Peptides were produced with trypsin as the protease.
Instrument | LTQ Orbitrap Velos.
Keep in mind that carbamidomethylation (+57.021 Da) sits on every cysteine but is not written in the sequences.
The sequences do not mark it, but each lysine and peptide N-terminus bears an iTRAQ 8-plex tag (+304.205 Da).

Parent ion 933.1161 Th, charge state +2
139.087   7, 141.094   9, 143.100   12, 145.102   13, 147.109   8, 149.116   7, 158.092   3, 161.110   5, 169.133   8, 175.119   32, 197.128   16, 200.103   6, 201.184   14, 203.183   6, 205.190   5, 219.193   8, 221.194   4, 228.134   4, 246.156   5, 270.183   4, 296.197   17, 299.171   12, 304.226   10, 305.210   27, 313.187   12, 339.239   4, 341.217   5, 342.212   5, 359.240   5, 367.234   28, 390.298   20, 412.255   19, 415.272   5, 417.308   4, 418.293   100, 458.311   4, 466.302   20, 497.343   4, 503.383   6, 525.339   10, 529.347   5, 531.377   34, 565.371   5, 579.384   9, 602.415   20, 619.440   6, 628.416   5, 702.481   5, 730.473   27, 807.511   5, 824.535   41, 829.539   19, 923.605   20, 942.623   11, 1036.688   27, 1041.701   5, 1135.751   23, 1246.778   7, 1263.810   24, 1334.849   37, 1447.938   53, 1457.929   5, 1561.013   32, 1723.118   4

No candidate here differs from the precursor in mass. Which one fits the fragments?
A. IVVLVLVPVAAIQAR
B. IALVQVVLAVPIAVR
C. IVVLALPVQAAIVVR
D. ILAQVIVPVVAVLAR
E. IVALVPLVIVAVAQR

Select D (ILAQVIVPVVAVLAR). Matching b and y ions: 4 for A, 8 for B, 4 for C, 20 for D and 3 for E.

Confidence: high
Ions assigned: y1-NH3 (158.092), internal VP-CO (169.133), y1 (175.119), internal VP (197.128), internal AQ (200.103), internal QV (228.134), y2 (246.156), internal VVA (270.183), internal VPV (296.197), internal AQV (299.171), tag ion (305.210), internal LAQ (313.187), internal QVI (341.217), y3-NH3 (342.212), y3 (359.240), internal PVVA (367.234), a1 (390.298), internal LAQV (412.255), b1 (418.293), y4 (458.311), internal PVVAV (466.302), a2 (503.383), y5 (529.347), b2 (531.377), internal PVVAVL (579.384), b3 (602.415), y6 (628.416), a4 (702.481), b4 (730.473), y8-NH3 (807.511), y8 (824.535), b5 (829.539), y9 (923.605), b6 (942.623), y10 (1036.688), b7 (1041.701), y11 (1135.751), y12-NH3 (1246.778), y12 (1263.810), y13 (1334.849), y14 (1447.938)